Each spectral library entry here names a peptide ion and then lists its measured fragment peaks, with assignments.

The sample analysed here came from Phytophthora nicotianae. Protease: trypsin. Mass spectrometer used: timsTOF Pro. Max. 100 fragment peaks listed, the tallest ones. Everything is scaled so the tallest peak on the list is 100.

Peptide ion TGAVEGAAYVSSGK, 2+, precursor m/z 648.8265
230.116   2 <b3+>
246.099   3
256.170   2
271.637   2
301.187   2 <a4+>
312.164   2
314.171   2
329.185   7 <b4+>
373.578   2
378.200   12 <y4+>
388.197   1
395.149   1
430.228   2 <a5+>
440.215   3 <b5-H2O+>
458.222   8 <b5+>
474.200   4
477.258   10 <y5+>
484.739   2 <y10++>
485.224   3
497.231   1 <b6-H2O+>
504.253   1
515.246   7 <b6+>
530.251   4
534.277   6 <y11++>
547.274   3
549.289   3
551.204   2
568.271   7 <b7-H2O+>
570.300   1
576.743   2
580.181   3
586.289   7 <b7+>
590.235   2
591.281   5
594.259   2
596.700   2
597.681   4
598.308   2 <y13++>
602.335   2
603.196   2
609.268   2
618.299   3
625.290   3
630.821   2
637.269   2
638.309   3
639.775   6
640.339   13 <y6+>
641.324   2
643.818   3
659.323   1
681.296   3
700.380   2
711.368   23 <y7+>
717.306   3
737.320   3
753.260   3
772.436   2
777.360   2
782.398   11 <y8+>
783.423   4
785.519   3
786.298   3
796.364   2
800.377   2
802.382   2 <b9-H2O+>
818.941   2
821.394   1
823.344   18
839.294   3
839.429   71 <y9+>
850.429   2
867.428   2
878.441   4
892.471   2
907.334   2
919.437   2 <b10+>
920.446   5
922.412   12
924.397   6
925.430   2
936.363   2
950.452   7 <y10-H2O+>
968.475   67 <y10+>
971.139   1
992.431   3
1000.465   2
1049.535   4 <y11-H2O+>
1051.450   9
1057.481   5
1067.538   18 <y11+>
1071.502   2
1097.419   2
1101.510   2
1122.492   8
1138.566   11 <y12+>
1161.511   2
1176.499   12
1296.615   100
1301.032   3
ID confidence: confident, 99%

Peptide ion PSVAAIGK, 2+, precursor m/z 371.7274
204.137   1 <y2+>
256.165   1 <a3+>
258.147   2 <internal SVA>
266.153   2 <b3-H2O+>
284.164   3 <b3+>
311.175   1
317.220   6 <y3+>
327.221   2
329.183   8 <internal SVAA>
355.201   6 <b4+>
388.257   8 <y4+>
398.243   3 <a5+>
408.228   4 <b5-H2O+>
414.274   2
424.255   2
426.237   8 <b5+>
442.269   3 <y5-NH3+>
459.295   21 <y5+>
499.290   1
511.325   2 <a6+>
539.321   2 <b6+>
558.363   29 <y6+>
627.385   5 <y7-H2O+>
645.396   100 <y7+>
655.380   4
742.449   29 <precursor+>
ID confidence: confident, 99%

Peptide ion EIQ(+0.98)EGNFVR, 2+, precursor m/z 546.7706
215.142   1 <a2+>
225.122   1 <b2-H2O+>
274.188   1 <y2+>
326.173   2
354.172   1 <b3-H2O+>
372.180   3 <b3+>
388.673   1
412.149   1
416.701   1 <y7-H2O++>
417.200   4 <y7-NH3++>
420.197   1
421.259   7 <y3+>
425.692   2
452.260   1
482.261   2
483.211   1 <b4-H2O+>
501.241   2
528.755   1
530.240   1
535.301   7 <y4+>
540.242   1
541.215   2 <b5-NH3+>
559.221   2
575.297   6 <y5-NH3+>
592.323   54 <y5+>
603.286   1
609.258   1
613.262   2
630.287   1
642.736   1
655.282   1
660.361   1
703.355   6 <y6-H2O+>
704.337   2 <y6-NH3+>
721.366   73 <y6+>
752.390   1
801.340   2 <b7-H2O+>
805.320   1
814.389   4
832.400   20 <y7-H2O+>
848.409   2
850.410   100 <y7+>
851.623   2
860.388   2
963.503   5 <y8+>
1057.495   4
1091.524   7
1191.506   1
1329.712   2
ID confidence: confident, 99%

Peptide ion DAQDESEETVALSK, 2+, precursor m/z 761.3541
234.144   1 <y2+>
244.094   2 <internal QD>
297.128   2
315.129   4 <b3+>
347.232   6 <y3+>
356.111   1
373.138   1 <internal QDE>
413.186   2
418.271   15 <y4+>
430.157   8 <b4+>
455.235   1
493.228   1
506.791   1
513.214   2
517.338   6 <y5+>
522.150   1
525.180   1
531.210   4 <a5+>
535.186   1
541.194   2 <b5-H2O+>
542.183   4 <b5-NH3+>
543.760   1
559.203   21 <b5+>
573.219   1
589.259   2
610.236   2
618.384   11 <y6+>
619.395   1
622.304   1
629.210   2 <b6-NH3+>
631.820   2
640.311   1
646.233   6 <b6+>
651.303   2
667.866   21
673.200   1
704.337   2
729.365   2
735.824   1
743.834   3
747.429   20 <y7+>
751.835   3
757.270   6 <b7-H2O+>
772.303   2
775.272   4 <b7+>
802.384   1
818.437   1
858.465   1 <y8-H2O+>
876.470   21 <y8+>
878.449   1
883.359   1
886.309   2 <b8-H2O+>
904.326   4 <b8+>
936.397   1
945.492   2 <y9-H2O+>
959.326   1
960.457   3
962.023   1
963.504   46 <y9+>
967.492   1
972.415   2
975.361   2
987.362   3 <b9-H2O+>
1005.368   4 <b9+>
1012.564   4
1061.453   1
1068.425   2
1074.536   2 <y10-H2O+>
1076.450   1
1086.433   6 <b10-H2O+>
1092.544   19 <y10+>
1104.440   4 <b10+>
1157.473   1 <b11-H2O+>
1158.476   2
1159.449   5
1173.539   2
1175.466   8 <b11+>
1190.572   1
1207.574   37 <y11+>
1209.583   3
1270.544   2 <b12-H2O+>
1288.564   3 <b12+>
1299.605   4
1317.621   22 <y12-H2O+>
1318.607   4 <y12-NH3+>
1335.618   57 <y12+>
1406.663   6 <y13+>
1416.684   5
1480.609   4
1485.657   4
1503.699   35
1505.682   11
1521.731   100
1523.689   7
1904.571   1
ID confidence: confident, 99%

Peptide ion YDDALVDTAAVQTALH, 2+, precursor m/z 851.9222
302.102   3 <internal DDA>
359.117   3
394.142   2
415.187   2 <internal DDAL>
437.170   4 <a4+>
441.256   2 <y4+>
449.224   2
461.249   2
465.169   8 <b4+>
476.270   3
498.265   2
499.205   2
505.161   2
507.210   2
522.180   2
533.240   3
539.266   2
545.758   2
550.251   6 <a5+>
554.795   2 <y11-NH3++>
560.240   2 <b5-H2O+>
569.306   3 <y5+>
578.251   20 <b5+>
588.375   2
589.260   2
592.806   2
608.847   3
611.304   2
613.335   6
620.347   2
633.315   4
649.321   4 <a6+>
651.300   4
657.349   4
663.251   5
668.373   8 <y6+>
670.350   2
677.322   21 <b6+>
681.242   4
686.404   4
695.304   3
710.407   2
716.353   2
717.309   3
720.890   2
722.259   2
739.418   13 <y7+>
747.854   2
759.377   2
766.370   3
778.375   2
780.330   8
792.342   5 <b7+>
810.452   15 <y8+>
813.489   4
823.394   2
832.925   3
844.422   4
853.814   2
854.413   4
894.413   5
901.569   2
904.459   2
911.499   12 <y9+>
915.498   2
922.503   10
928.497   2
975.487   2
977.467   3
978.500   3
981.495   3
1021.560   3
1026.527   46 <y10+>
1035.483   5 <b10+>
1052.550   2
1071.538   2
1094.541   2
1103.534   4
1107.589   3 <y11-H2O+>
1122.588   4
1125.594   26 <y11+>
1127.601   2
1134.505   2
1157.508   7
1161.596   2
1181.592   3
1191.532   2
1221.672   2 <y12-NH3+>
1238.665   4 <y12+>
1244.648   2
1263.650   3
1341.672   5
1375.738   4
1407.789   3
1521.745   3 <y15-H2O+>
1639.847   8
1684.831   18
1702.536   8
1702.822   100
1705.927   18
ID confidence: confident, 99%